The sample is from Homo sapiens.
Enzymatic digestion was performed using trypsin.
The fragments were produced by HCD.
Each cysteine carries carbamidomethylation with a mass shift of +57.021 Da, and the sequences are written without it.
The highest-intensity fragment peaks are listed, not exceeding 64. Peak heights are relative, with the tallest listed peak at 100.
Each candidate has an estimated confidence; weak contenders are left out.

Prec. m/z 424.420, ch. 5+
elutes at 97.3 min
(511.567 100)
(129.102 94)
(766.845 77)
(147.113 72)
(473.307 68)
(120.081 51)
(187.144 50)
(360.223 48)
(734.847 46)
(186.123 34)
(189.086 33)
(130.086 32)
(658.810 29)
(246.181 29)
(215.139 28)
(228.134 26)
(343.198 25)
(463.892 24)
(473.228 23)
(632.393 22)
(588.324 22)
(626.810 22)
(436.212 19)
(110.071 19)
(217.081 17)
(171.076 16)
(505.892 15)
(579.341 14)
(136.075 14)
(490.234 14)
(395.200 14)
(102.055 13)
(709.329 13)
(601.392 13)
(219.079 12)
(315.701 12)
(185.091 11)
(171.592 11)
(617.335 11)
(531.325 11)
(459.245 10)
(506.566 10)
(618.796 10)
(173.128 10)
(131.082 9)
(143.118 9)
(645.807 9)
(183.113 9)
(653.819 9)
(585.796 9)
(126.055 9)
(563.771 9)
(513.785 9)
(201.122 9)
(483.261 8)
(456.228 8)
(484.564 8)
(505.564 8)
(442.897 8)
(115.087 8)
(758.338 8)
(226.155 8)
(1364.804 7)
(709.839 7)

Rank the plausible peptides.
SEM[Oxidation]ARHLREYQDLLNVK
Confidence: firm, 99%

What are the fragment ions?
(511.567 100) b12^3
(129.102 94) y1-H2O
(766.845 77) b12^2
(147.113 72) y1
(473.307 68) y4
(120.081 51) none
(187.144 50) none
(360.223 48) y3
(734.847 46) none
(186.123 34) none
(189.086 33) a2
(130.086 32) y1-NH3
(658.810 29) none
(246.181 29) y2
(215.139 28) none
(228.134 26) int LN
(343.198 25) y3-NH3
(463.892 24) none
(473.228 23) b11^3
(632.393 22) none
(588.324 22) none
(626.810 22) none
(436.212 19) none
(110.071 19) H immonium
(217.081 17) b2
(171.076 16) none
(505.892 15) none
(579.341 14) none
(136.075 14) Y immonium
(490.234 14) none
(395.200 14) none
(102.055 13) E immonium
(709.329 13) b11^2
(601.392 13) none
(219.079 12) int M[Oxidation]A
(315.701 12) none
(185.091 11) none
(171.592 11) none
(617.335 11) none
(531.325 11) none
(459.245 10) none
(506.566 10) none
(618.796 10) none
(173.128 10) none
(131.082 9) none
(143.118 9) none
(645.807 9) none
(183.113 9) none
(653.819 9) none
(585.796 9) none
(126.055 9) none
(563.771 9) b9^2
(513.785 9) none
(201.122 9) none
(483.261 8) none
(456.228 8) none
(484.564 8) none
(505.564 8) none
(442.897 8) none
(115.087 8) none
(758.338 8) b12-NH3^2
(226.155 8) none
(1364.804 7) none
(709.839 7) none

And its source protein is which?
Alpha-internexin (INA, Q16352), residues 370 to 386.

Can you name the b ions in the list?
b2, b9, b11 and b12.

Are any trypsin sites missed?
The count is 2, after R5 and R8.

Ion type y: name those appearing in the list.
y1, y2, y3 and y4.